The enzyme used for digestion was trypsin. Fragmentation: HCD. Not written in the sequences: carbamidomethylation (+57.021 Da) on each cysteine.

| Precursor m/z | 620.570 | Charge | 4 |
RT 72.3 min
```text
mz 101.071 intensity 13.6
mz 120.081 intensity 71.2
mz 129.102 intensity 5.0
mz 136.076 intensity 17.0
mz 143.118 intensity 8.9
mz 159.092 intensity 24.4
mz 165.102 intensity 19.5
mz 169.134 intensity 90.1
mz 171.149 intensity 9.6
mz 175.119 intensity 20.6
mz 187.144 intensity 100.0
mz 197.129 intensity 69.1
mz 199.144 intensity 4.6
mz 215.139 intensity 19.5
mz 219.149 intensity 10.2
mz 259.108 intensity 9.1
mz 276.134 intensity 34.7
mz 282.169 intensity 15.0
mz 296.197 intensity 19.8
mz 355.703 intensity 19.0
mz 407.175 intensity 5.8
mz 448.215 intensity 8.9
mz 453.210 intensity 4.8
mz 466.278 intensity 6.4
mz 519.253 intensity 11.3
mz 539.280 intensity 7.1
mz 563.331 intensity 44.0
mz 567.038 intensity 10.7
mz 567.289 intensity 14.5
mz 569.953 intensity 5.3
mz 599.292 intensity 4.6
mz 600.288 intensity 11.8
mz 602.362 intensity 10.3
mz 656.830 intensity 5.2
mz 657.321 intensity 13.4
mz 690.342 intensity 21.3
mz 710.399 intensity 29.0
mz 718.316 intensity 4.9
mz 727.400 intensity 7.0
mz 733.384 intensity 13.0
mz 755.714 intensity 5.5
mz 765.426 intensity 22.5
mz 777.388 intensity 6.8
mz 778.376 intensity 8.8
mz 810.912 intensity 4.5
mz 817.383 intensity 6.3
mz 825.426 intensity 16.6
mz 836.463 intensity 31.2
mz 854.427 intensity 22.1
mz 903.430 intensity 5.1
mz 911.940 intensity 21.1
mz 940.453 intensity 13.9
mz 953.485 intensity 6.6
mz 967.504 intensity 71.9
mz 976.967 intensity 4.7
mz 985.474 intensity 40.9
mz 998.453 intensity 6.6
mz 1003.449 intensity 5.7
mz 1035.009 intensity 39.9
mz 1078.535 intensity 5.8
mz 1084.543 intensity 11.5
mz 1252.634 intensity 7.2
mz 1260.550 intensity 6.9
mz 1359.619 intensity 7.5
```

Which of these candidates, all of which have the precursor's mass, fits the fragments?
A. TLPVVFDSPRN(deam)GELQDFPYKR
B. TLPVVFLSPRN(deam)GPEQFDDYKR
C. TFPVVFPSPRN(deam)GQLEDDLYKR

A fits best.

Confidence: high
Peak identities:
y1	175.119
y3	466.278
y4	563.331
y4 2+	282.169
y5	710.399
y5 2+	355.703
y6	825.426
y7	953.485
y10	1252.634
y13 2+	810.912
y14 2+	854.427
y14 3+	569.953
y15 2+	911.940
y16 2+	985.474
y16 3+	657.321
y17 2+	1035.009
y17 3+	690.342
y18 2+	1084.543
y19 3+	755.714
y19 4+	567.038
b2	215.139
y15-NH3 2+	903.430
y16-NH3 2+	976.967
b2-H2O	197.129
a2	187.144
int VV-CO	171.149
int VV	199.144
int PVV	296.197
imm(Q)	101.071
imm(F)	120.081
imm(Y)	136.076
y19 4+ M+1	567.289